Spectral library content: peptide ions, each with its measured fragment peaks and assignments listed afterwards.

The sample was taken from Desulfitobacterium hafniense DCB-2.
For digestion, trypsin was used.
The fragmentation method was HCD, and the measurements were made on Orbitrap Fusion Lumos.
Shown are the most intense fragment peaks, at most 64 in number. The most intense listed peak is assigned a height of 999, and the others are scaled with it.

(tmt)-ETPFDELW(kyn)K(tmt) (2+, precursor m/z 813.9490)
1. 120.082 / 100 (immonium F)
2. 136.077 / 120
3. 146.061 / 45
4. 173.151 / 61
5. 175.157 / 42
6. 178.251 / 131
7. 186.154 / 52
8. 188.161 / 90
9. 217.135 / 74 (internal-PF-CO)
10. 230.172 / 999 (tag ion)
11. 245.079 / 35 (internal-DE)
12. 245.130 / 41 (internal-PF)
13. 301.246 / 40
14. 329.241 / 38
15. 331.220 / 301 (a1)
16. 359.215 / 661 (b1)
17. 360.158 / 151 (internal-PFD)
18. 376.279 / 394 (y1)
19. 416.237 / 147
20. 432.269 / 289 (a2)
21. 442.253 / 37 (b2-H2O)
22. 460.264 / 437 (b2)
23. 461.206 / 79 (internal-TPFD)
24. 487.312 / 46
25. 489.201 / 134 (internal-PFDE)
26. 513.292 / 36
27. 515.306 / 81
28. 546.312 / 70
29. 549.328 / 211 (y2-NH3)
30. 566.354 / 343 (y2)
31. 574.291 / 38
32. 602.285 / 43 (internal-PFDEL)
33. 645.381 / 68
34. 676.391 / 83 (a4)
35. 679.439 / 175 (y3)
36. 699.392 / 64
37. 704.386 / 79 (b4)
38. 716.419 / 137
39. 775.387 / 39
40. 790.469 / 69 (y4-H2O)
41. 791.934 / 63
42. 808.482 / 310 (y4)
43. 819.414 / 564 (b5)
44. 880.486 / 38
45. 912.542 / 38
46. 920.463 / 65 (a6)
47. 923.510 / 138 (y5)
48. 948.457 / 277 (b6)
49. 1010.504 / 45
50. 1033.546 / 47 (a7)
51. 1061.542 / 110 (b7)
52. 1070.578 / 85 (y6)
53. 1078.568 / 140
54. 1087.544 / 50
55. 1167.632 / 390 (y7)
56. 1224.650 / 41
57. 1251.616 / 84 (b8)
58. 1268.676 / 116 (y8)
59. 1397.724 / 57
60. 1451.747 / 36
61. 1454.752 / 38
62. 1468.760 / 107
63. 1469.759 / 169
64. 1471.769 / 137
Estimated probability: 90%

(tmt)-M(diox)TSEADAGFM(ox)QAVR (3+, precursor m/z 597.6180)
1. 102.056 / 92 (immonium E)
2. 120.082 / 922 (immonium F)
3. 136.077 / 73
4. 141.067 / 66
5. 155.083 / 68
6. 158.094 / 95 (y1-NH3)
7. 159.078 / 142 (internal-AD-CO)
8. 174.132 / 85
9. 175.120 / 600 (y1)
10. 175.129 / 145
11. 177.104 / 231
12. 178.253 / 162
13. 187.073 / 208 (internal-AD)
14. 199.073 / 171
15. 212.105 / 107
16. 214.088 / 131
17. 230.172 / 301 (tag ion)
18. 257.163 / 108 (y2-NH3)
19. 260.127 / 75
20. 268.143 / 117
21. 273.135 / 126
22. 274.190 / 194 (y2)
23. 282.141 / 69
24. 283.142 / 85
25. 310.665 / 74 (y5++)
26. 345.227 / 349 (y3)
27. 346.663 / 66
28. 352.201 / 68
29. 373.223 / 97
30. 376.279 / 151
31. 393.204 / 132 (b1)
32. 430.254 / 80
33. 455.277 / 69 (y4-H2O)
34. 456.260 / 217 (y4-NH3)
35. 473.287 / 585 (y4)
36. 485.251 / 103
37. 494.252 / 204 (b2)
38. 517.286 / 79
39. 529.301 / 115
40. 539.298 / 84
41. 556.325 / 720 (y5-CH4SO)
42. 563.274 / 160 (b3-H2O)
43. 567.313 / 90
44. 581.285 / 251 (b3)
45. 618.335 / 148
46. 620.323 / 442 (y5)
47. 646.329 / 252
48. 701.409 / 107
49. 703.394 / 350 (y6-CH4SO)
50. 710.328 / 635 (b4)
51. 717.367 / 76
52. 760.415 / 999 (y7-CH4SO)
53. 767.392 / 130 (y6)
54. 772.446 / 120
55. 781.366 / 165 (b5)
56. 816.400 / 66
57. 824.414 / 348 (y7)
58. 831.453 / 328 (y8-CH4SO)
59. 832.394 / 594
60. 895.452 / 92 (y8)
61. 896.393 / 550 (b6)
62. 946.480 / 249 (y9-CH4SO)
63. 960.453 / 136
64. 1024.452 / 231 (b8)
Estimated probability: 90%